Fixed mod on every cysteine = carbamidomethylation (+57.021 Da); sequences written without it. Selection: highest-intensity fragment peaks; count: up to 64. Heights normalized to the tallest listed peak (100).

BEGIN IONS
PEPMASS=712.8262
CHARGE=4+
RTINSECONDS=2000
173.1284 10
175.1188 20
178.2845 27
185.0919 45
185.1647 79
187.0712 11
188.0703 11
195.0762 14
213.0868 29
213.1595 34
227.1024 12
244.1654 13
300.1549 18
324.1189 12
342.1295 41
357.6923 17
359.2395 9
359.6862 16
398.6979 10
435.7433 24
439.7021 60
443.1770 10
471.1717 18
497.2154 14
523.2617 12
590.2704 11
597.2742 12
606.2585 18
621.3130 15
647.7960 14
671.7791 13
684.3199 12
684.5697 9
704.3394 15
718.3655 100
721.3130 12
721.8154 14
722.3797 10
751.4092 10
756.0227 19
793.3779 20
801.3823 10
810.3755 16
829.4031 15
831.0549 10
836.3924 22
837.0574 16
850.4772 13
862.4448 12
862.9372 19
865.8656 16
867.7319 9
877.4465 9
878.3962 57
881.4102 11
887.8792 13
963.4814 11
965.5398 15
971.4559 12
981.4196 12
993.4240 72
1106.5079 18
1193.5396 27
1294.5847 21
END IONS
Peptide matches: {"DPEEGGMRPNQMVLTSIDCPTCGRK": "99%"}
Bond coverage: 13 of 24
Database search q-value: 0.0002
Source protein: DNA topoisomerase 1 (topA, P06612)
Residues: 581-605
Organism: Escherichia coli
Measured neutral mass: 2847.276 Da
Order not shown by the fragments: D1-P2, G5-Q11, T21-K25
Peak assignments: y6 718.37, int VL-28 185.16, y8 993.42, y7^2 439.70, y7 878.40, a2 185.09, b3 342.13, int VL 213.16, b2 213.09, y10 1193.54, y22^3 836.39, y11 1294.58, y21^3 793.38, b11^2 606.26, b4 471.17, y9 1106.51, y6^2 359.69, y5 621.31, y12^2 704.34, y8^2 497.22, y11^2 647.80, b13^2+i 721.82, b2-18 195.08, b12^2 671.78, b3-18 324.12, y10^2 597.27, b13^2 721.31, int PE 227.10, int EG 187.07, a4 443.18

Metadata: Sample: Escherichia coli. Recorded for this sample: run type: fraction series; strain: K12; material: affinity pull-down eluate from cell lysate; genotype: SPA-tagged nusG; treatment: anti-FLAG pull-down, bait NusG; extract: sulfo-SDA crosslinked tryptic peptides, peptide size exclusion fraction; fraction: SEC fraction 08. For digestion, trypsin was used. These spectra were measured on Orbitrap Fusion Lumos.